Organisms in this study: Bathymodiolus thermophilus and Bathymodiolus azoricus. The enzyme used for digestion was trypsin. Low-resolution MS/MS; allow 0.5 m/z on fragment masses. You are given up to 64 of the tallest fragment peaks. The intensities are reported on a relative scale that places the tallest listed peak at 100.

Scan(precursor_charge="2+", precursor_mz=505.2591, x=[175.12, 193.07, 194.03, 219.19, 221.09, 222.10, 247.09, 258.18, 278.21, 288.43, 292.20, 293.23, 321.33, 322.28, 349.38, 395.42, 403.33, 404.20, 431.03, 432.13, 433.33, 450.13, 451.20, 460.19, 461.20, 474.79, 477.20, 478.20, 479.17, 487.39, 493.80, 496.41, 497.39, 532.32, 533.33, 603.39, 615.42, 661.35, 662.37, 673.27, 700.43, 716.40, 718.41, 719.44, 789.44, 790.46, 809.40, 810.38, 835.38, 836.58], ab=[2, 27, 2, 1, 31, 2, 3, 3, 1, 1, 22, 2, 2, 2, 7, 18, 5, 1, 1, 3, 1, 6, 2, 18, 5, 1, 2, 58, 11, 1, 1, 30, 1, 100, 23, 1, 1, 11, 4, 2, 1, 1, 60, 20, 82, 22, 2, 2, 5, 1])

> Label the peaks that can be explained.
175.12: y1 | 193.07: a2 | 221.09: b2 | 292.20: b3 | 395.42: y7^2+ | 450.13: a5 | 460.19: b5-18 | 478.20: b5 | 479.17: b5 isotope | 496.41: precursor-18^2+ | 532.32: y4 | 533.33: y4 isotope | 661.35: y5 | 662.37: y5 isotope | 718.41: y6 | 719.44: y6 isotope | 789.44: y7 | 790.46: y7 isotope | 835.38: b8

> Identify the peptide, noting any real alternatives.
GYAGEPFLR - very high

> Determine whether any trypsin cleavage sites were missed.
Zero.

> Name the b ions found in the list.
b2, b3, b5 and b8.

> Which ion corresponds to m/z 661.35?
The ion observed at m/z 661.35 is y5. It represents the last 5 residues (EPFLR), charge 1+.

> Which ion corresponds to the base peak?
The identity of the m/z 532.32 peak is y4: the last 4 residues (PFLR), charge 1+.